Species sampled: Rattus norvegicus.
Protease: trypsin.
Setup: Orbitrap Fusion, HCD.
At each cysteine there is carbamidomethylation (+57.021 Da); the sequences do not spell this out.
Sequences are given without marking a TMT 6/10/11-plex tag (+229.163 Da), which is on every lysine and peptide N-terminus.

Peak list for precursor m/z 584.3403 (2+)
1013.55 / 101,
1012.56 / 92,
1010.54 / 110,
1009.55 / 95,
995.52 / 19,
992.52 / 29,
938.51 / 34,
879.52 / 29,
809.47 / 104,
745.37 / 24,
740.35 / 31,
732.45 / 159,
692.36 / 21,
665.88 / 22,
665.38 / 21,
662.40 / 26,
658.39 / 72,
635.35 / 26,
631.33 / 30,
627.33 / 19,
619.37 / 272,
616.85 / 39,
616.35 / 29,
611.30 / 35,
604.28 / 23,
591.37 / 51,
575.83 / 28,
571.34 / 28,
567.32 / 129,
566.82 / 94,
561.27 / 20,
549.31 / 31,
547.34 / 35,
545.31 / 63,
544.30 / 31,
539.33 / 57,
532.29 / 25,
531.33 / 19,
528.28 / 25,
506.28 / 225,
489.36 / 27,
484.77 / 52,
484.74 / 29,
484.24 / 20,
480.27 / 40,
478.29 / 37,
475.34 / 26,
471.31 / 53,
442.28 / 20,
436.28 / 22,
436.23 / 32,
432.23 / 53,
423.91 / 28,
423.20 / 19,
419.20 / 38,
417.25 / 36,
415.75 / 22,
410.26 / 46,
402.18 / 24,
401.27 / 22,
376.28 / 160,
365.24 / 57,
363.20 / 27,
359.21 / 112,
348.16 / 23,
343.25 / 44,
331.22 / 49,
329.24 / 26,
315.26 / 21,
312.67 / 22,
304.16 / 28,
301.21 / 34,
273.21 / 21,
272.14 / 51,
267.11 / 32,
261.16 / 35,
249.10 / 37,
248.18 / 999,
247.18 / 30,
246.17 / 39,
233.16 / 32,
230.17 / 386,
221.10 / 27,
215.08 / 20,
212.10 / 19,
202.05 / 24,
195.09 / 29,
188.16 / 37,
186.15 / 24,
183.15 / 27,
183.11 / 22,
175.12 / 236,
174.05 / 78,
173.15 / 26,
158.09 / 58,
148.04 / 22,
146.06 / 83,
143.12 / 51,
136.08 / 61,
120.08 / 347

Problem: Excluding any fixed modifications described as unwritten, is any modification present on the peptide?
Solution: No modification to report.

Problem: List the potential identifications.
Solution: EFIIFNR (prob. 0.99)

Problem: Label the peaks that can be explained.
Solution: tag ion 230.17; immonium F 120.08; b3 619.37; y1 175.12; b2 506.28; b4 732.45; b1 359.21; y6 809.47; y1-NH3 158.09; a3 591.37; y2-NH3 272.14; a1 331.22; y3-NH3 419.20; a2 478.29; y3 436.23; y4 549.31; b5 879.52; prec-NH3++ 575.83; y5 662.40; y4-NH3 532.29

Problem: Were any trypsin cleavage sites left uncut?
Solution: No missed sites.

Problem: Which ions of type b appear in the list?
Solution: b1, b2, b3, b4 and b5.